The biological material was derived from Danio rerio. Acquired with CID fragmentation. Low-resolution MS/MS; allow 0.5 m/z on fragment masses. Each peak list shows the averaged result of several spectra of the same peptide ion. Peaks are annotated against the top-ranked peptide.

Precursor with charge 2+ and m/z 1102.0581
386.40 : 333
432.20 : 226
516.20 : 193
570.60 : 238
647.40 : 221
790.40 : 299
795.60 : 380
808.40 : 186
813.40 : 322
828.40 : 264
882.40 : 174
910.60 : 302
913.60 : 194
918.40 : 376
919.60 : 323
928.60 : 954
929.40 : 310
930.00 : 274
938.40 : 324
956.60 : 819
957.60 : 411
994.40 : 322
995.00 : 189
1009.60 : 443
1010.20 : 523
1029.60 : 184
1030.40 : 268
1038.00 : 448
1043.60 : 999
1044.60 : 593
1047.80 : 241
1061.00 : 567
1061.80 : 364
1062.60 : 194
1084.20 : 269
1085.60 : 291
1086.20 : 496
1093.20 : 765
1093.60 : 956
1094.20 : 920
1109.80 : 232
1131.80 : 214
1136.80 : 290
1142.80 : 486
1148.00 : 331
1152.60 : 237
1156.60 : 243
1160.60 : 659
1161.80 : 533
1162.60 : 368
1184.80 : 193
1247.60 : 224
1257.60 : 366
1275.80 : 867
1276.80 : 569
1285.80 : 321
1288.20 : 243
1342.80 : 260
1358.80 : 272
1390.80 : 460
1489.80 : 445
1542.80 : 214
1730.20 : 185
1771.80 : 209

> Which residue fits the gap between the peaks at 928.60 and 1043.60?
The separation is 115.00, consistent with aspartate (D) at residue mass 115.03.

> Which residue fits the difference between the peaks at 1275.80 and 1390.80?
The residue mass of aspartate (D) is 115.03, which matches the gap of 115.00.

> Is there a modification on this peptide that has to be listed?
No reportable modification.

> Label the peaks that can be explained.
1047.80 y9 | 1160.60 y10 | 1275.80 y11 | 1390.80 y12 | 1489.80 y13 | 813.40 b7 | 928.60 b8 | 1043.60 b9 | 1156.60 b10 | 1285.80 b11 | 1342.80 b12 | 1542.80 b14 | 1029.60 y9-H2O | 795.60 b7-H2O | 910.60 b8-H2O | 1093.20 precursor-H2O++ | 929.40 b8 isotope | 1044.60 b9 isotope | 1276.80 y11 isotope

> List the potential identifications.
SKLEQQVDDLEGSLEQEKK (0.99)

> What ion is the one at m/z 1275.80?
That peak, m/z 1275.80, is y11: the last 11 residues (DLEGSLEQEKK), charge 1+.